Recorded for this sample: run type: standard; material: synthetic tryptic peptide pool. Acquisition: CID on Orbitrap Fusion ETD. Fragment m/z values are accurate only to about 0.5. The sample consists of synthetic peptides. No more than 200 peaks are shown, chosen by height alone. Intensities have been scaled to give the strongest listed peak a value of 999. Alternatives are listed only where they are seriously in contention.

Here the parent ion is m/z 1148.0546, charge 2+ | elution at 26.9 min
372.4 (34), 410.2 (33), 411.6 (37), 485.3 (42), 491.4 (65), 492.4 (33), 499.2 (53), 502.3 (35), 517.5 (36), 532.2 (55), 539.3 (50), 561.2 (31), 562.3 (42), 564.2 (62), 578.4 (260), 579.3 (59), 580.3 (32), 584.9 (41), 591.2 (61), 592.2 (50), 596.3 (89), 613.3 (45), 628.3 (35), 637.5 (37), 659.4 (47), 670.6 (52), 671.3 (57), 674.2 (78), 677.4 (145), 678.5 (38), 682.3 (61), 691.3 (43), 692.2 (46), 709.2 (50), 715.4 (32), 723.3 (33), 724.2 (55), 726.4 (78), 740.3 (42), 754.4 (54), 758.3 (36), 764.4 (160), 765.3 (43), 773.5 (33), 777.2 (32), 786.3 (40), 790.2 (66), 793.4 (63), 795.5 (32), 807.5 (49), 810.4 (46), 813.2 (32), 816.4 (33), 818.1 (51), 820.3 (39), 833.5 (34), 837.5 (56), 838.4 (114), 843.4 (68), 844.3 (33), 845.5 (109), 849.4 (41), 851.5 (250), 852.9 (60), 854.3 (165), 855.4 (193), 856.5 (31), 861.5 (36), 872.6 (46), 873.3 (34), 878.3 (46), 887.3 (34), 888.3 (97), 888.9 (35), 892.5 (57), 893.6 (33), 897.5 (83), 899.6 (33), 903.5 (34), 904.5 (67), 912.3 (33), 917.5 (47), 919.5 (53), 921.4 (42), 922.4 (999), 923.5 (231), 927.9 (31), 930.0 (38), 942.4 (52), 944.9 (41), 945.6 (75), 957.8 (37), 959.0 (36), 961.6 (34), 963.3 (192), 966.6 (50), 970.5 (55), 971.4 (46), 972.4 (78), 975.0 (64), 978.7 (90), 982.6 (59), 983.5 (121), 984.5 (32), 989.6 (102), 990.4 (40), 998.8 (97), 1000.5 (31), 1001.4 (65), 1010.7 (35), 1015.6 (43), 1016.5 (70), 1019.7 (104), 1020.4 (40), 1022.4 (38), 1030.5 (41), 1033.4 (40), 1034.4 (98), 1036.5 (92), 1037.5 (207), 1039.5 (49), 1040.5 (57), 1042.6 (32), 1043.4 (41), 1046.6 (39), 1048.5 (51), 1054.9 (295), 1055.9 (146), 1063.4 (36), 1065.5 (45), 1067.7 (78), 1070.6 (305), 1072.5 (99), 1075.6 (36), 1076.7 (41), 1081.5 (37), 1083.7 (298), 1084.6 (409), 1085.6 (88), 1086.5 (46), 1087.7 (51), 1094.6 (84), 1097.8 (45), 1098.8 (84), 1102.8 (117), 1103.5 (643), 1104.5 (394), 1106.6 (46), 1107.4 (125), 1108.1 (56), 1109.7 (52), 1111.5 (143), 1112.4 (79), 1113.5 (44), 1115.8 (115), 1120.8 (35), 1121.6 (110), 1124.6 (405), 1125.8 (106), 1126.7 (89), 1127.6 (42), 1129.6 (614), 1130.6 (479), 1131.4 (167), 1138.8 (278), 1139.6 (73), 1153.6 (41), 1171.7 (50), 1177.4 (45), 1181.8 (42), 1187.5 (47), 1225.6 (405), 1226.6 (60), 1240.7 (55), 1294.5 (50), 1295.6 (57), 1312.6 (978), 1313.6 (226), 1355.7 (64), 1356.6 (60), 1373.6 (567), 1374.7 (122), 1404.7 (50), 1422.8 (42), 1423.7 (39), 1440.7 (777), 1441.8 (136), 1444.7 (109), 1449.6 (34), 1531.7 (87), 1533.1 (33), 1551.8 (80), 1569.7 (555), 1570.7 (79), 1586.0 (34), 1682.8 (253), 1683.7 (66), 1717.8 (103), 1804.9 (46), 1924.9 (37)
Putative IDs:
1) GEIANQLEKSTSDASSVSTSQR, confident
Elemental formula: C91H155N29O40 | Calculated mass: 2294.0986 Da | Precursor error: -1.7 ppm | Matched intensity: 46% | Residues whose order the peaks leave open: G1-I3, T19-R22
Fragment annotation: 922.4 is y9, 1312.6 is y13, 1440.7 is y14, 1373.6 is b13, 1569.7 is y15, 1124.6 is y11, 1225.6 is y12, 1070.6 is b10, 578.4 is y5, 1682.8 is y16, 851.5 is y8, 923.5 is y9+i, 1313.6 is y13+i, 1037.5 is y10, 855.4 is b8, 963.3 is y18²⁺, 764.4 is y7, 677.4 is y6, 1441.8 is y14+i, 1107.4 is y11-NH3, 1374.7 is b13+i, 983.5 is b9, 838.4 is b8-NH3, 1444.7 is b14, 1125.8 is y11+i, 1717.8 is b17, 989.6 is y19-H2O²⁺, 998.8 is y19²⁺, 596.3 is b6-NH3, 1531.7 is b15, 1570.7 is y15+i, 726.4 is b7, 1683.7 is y16+i, 491.4 is y4, 1355.7 is b13-H2O, 1226.6 is y12+i, 579.3 is y5+i, 1295.6 is y13-NH3, 837.5 is b8-H2O, 1240.7 is b12-H2O, 966.6 is b9-NH3, 1804.9 is b18, 613.3 is b6, 765.3 is y7+i, 485.3 is b5, 1153.6 is b11-H2O, 678.5 is y6+i, 1924.9 is y18, 1042.6 is a10, 984.5 is b9+i, 856.5 is b8+i